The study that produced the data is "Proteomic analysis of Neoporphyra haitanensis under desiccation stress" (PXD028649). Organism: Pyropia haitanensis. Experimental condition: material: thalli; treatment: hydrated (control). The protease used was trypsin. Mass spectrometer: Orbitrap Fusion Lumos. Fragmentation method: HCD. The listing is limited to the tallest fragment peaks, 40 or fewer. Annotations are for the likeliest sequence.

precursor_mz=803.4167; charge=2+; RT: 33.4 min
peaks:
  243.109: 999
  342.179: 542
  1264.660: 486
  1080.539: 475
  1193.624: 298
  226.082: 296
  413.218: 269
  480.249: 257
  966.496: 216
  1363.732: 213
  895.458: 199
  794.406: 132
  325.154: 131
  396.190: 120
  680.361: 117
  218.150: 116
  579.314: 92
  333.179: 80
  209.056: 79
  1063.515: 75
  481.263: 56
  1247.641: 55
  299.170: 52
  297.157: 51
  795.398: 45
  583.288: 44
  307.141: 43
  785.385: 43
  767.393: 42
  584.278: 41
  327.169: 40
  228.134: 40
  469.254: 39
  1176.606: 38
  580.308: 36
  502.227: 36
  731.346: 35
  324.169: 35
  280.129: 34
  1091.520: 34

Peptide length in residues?
The peptide has 15 residues.

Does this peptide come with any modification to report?
No.

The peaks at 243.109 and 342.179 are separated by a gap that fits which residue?
It works out to 99.070, which fits valine (V) (residue mass 99.068).

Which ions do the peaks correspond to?
y2+ +AK (218.150), y3+ +D (333.179), y4+ +F (480.249), y5+ +V (579.314), y6+ +T (680.361), y7+ +N (794.406), y8+ +T (895.458), y9+ +A (966.496), y10+ +N (1080.539), y11+ +I (1193.624), y12+ +A (1264.660), y13+ +V (1363.732), b2+ +NQ (243.109), b3+ +V (342.179), b4+ +A (413.218), y10-NH3+ (1063.515), y11-NH3+ (1176.606), y12-NH3+ (1247.641), b2-NH3+ (226.082), b3-H2O+ (324.169), b3-NH3+ (325.154), b4-NH3+ (396.190), b8-NH3+ (795.398), internal-QV (228.134)

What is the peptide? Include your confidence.
NQVAINATNTVFDAK 99%

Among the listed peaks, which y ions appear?
y2, y3, y4, y5, y6, y7, y8, y9, y10, y11, y12 and y13.

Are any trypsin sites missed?
No.

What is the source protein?
Uncharacterized protein (I4F81_002479, A0ACC3BQT9, Pyropia yezoensis), residues 63 to 77 (shared; other genes: 2).

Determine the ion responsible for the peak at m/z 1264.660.
The peak at m/z 1264.660 comes from y12+, that is, the last 12 residues (AINATNTVFDAK), charge 1+.